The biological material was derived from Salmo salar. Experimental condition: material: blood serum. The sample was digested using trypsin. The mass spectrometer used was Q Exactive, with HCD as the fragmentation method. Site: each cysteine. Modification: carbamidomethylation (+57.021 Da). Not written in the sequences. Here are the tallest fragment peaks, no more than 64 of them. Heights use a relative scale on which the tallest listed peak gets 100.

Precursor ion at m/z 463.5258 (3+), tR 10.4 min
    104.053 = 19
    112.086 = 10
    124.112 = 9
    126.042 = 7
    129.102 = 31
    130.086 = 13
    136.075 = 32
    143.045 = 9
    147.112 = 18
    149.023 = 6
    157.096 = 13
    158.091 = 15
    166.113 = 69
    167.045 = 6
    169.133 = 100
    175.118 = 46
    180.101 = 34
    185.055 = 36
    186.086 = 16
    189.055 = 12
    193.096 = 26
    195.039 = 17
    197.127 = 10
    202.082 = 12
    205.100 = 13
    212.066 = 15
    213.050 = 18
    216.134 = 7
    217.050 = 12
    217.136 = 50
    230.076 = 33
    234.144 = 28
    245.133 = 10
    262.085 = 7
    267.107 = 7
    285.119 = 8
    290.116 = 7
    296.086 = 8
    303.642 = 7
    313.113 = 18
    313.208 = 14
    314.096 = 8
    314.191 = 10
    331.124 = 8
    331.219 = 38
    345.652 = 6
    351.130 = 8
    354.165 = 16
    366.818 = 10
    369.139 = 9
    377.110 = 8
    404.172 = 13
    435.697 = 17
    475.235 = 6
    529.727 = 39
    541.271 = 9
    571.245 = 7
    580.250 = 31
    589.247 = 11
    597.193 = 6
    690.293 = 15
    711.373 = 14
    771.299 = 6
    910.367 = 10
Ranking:
1) DNTMGYTCDRR, 99%
Monoisotopic mass: 1387.5609 Da
Bonds covered: 7 of 10
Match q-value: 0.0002
Observed mass: 1387.556 Da
Residues whose order the peaks leave open: D1-N2, M4-G5, C8-D9
Ion assignments: y1 at 175.118, y2 at 331.219, y2 2+ at 166.113, y4 2+ at 303.642, y5 2+ at 354.165, y6 2+ at 435.697, y8 2+ at 529.727, y9 2+ at 580.250, b2 at 230.076, b3 at 331.124, y1-NH3 at 158.091, y2-H2O at 313.208, y2-NH3 at 314.191, y4-NH3 at 589.247, y5-NH3 at 690.293, y5-NH3 2+ at 345.652, y9-H2O 2+ at 571.245, b2-H2O at 212.066, b2-NH3 at 213.050, b3-H2O at 313.113, b3-NH3 at 314.096, a2 at 202.082, internal-TC at 262.085, internal-TMG at 290.116, internal-TCD at 377.110, Imm-M at 104.053, Imm-R-NH3 at 112.086, Imm-Y at 136.075